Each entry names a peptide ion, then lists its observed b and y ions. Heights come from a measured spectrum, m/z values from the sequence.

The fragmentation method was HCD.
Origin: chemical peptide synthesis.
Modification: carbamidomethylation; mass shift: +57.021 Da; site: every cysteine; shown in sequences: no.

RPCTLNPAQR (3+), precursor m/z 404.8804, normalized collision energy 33
175.119 269 y1
207.600 71 b3²⁺
236.137 325 y4²⁺
254.161 225 b2
303.178 185 y2
371.687 21 b6²⁺
374.215 305 y3
414.192 146 b3
471.267 999 y4
515.240 503 b4
585.310 296 y5
628.324 261 b5
698.394 17 y6
742.366 175 b6

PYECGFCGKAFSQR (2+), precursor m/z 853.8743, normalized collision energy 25
175.119 194 y1
261.123 351 b2
303.178 87 y2
390.166 478 b3
390.210 254 y3
537.278 289 y4
550.197 177 b4
579.280 57 y10²⁺
607.218 65 b5
608.315 532 y5
659.295 485 y11²⁺
723.816 999 y12²⁺
736.410 66 y6
754.286 183 b6
793.432 405 y7
805.348 566 y13²⁺
914.317 131 b7
953.462 528 y8
971.339 34 b8
1099.434 221 b9
1100.531 173 y9
1157.552 455 y10
1170.471 144 b10
1317.583 548 y11
1404.571 25 b12
1446.625 296 y12
1532.630 63 b13
1609.689 36 y13

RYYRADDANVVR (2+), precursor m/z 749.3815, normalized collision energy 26
175.119 219 y1
558.336 766 y5
639.336 41 b4
662.326 58 b11²⁺
671.331 567 y11²⁺
673.363 999 y6
825.400 842 b6
859.427 45 y8
940.427 393 b7
1323.644 85 b11

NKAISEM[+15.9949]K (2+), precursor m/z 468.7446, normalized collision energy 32
147.113 377 y1
243.145 348 b2
294.148 396 y2
314.182 362 b3
411.723 202 y7²⁺
423.191 61 y3
427.266 135 b4
510.223 402 y4
623.307 537 y5
643.341 114 b6
694.344 999 y6
790.376 30 b7
822.439 34 y7

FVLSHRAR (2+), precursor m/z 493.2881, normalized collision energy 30
175.119 999 y1
247.144 898 b2
313.678 178 y5²⁺
370.220 631 y6²⁺
419.754 728 y7²⁺
626.348 264 y5
739.432 702 y6
740.420 293 b6
811.457 204 b7

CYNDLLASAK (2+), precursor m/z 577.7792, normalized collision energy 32
147.113 200 y1
218.150 182 y2
305.182 451 y3
324.101 262 b2
376.219 551 y4
416.232 15 y8²⁺
438.144 91 b3
489.303 371 y5
497.764 15 y9²⁺
553.171 115 b4
602.387 273 y6
666.255 55 b5
717.414 315 y7
779.339 14 b6
831.457 999 y8
994.520 169 y9

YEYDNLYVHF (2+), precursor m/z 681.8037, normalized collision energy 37
166.086 72 y1
293.113 317 b2
303.145 999 y2
402.214 180 y3
456.177 11 b3
565.277 104 y4
571.203 16 b4
678.361 33 y5
792.404 33 y6
798.330 11 b6
907.431 41 y7
1070.494 37 y8
1199.537 8 y9

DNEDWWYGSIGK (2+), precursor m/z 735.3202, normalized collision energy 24
147.113 47 y1
204.134 392 y2
230.077 468 b2
317.218 121 y3
359.120 233 b3
404.250 120 y4
461.272 572 y5
474.147 336 b4
498.751 26 y8²⁺
620.785 30 y10²⁺
624.335 835 y6
660.226 264 b5
677.807 19 y11²⁺
810.414 999 y7
846.305 138 b6
996.494 542 y8
1009.369 76 b7
1066.390 32 b8
1111.521 540 y9
1153.422 25 b9
1240.563 276 y10
1266.506 14 b10

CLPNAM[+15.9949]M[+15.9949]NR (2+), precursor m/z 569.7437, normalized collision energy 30
175.119 18 y1
274.122 203 b2
433.186 999 y7²⁺
436.197 9 y3
489.728 31 y8²⁺
583.233 35 y4
654.270 86 y5
768.313 111 y6
865.365 857 y7

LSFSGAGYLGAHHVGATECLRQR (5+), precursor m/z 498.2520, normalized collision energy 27
175.119 41 y1
201.123 145 b2
442.895 48 y11³⁺
488.581 121 y12³⁺
492.245 125 b5
512.260 72 y13³⁺
531.267 999 y14³⁺
545.775 115 y9²⁺
563.282 31 b6
568.962 602 y15³⁺
595.309 174 y10²⁺
620.304 75 b7
623.316 124 y16³⁺
642.323 449 y17³⁺
663.838 171 y11²⁺
666.003 98 y18³⁺
685.010 256 y19³⁺
714.020 437 y20³⁺
732.368 56 y12²⁺
783.367 43 b8
796.397 114 y14²⁺
852.939 38 y15²⁺